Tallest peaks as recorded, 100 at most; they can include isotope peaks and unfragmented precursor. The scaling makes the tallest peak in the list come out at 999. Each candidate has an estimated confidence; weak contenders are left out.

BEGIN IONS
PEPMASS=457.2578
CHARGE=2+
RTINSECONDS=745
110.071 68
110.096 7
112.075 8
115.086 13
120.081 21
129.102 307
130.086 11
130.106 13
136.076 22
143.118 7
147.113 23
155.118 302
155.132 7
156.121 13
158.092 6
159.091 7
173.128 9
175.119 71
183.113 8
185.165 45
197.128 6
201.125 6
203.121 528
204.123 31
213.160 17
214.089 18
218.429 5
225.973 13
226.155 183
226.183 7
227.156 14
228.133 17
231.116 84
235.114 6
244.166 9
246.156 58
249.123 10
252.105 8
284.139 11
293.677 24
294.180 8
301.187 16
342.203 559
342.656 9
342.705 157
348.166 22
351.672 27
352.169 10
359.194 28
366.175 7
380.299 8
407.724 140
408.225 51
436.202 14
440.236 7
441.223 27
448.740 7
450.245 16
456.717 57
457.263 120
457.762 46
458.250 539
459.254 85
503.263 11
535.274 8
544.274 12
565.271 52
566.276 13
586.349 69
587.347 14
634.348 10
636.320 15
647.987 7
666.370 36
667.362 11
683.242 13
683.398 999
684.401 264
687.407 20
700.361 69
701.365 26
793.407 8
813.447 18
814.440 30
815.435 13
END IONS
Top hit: VMPKPWR
Confidence in the match: 90%
PTMs: none; Measured neutral mass: 912.501 Da
Peak identities: y5 (683.398), y5++ (342.203), a2 (203.121), y5 isotope (684.401), internal PK (226.155), y5++ isotope (342.705), y6++ (407.724), b2 (231.116), y1 (175.119), y4 (586.349), y6++ isotope (408.225), y5-NH3 (666.370), a2 isotope (204.123), y6 (814.440), y3-NH3 (441.223), y4++ (293.677), y4 isotope (587.347), internal PK isotope (227.156), internal PW (284.139), y4++ isotope (294.180), imm(W) (159.091), prec-NH3++ (448.740), y1-NH3 (158.092)

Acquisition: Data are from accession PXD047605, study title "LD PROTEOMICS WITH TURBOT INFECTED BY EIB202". Species: Scophthalmus maximus. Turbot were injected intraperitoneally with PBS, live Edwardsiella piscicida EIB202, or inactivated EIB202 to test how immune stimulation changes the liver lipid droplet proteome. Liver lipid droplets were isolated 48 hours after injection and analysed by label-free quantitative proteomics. Experimental condition: material: liver lipid droplets; time: 48 hours post-injection; treatment: PBS injection (control). The digest was prepared with trypsin. The spectra come from Q Exactive HF, and fragmentation was by HCD.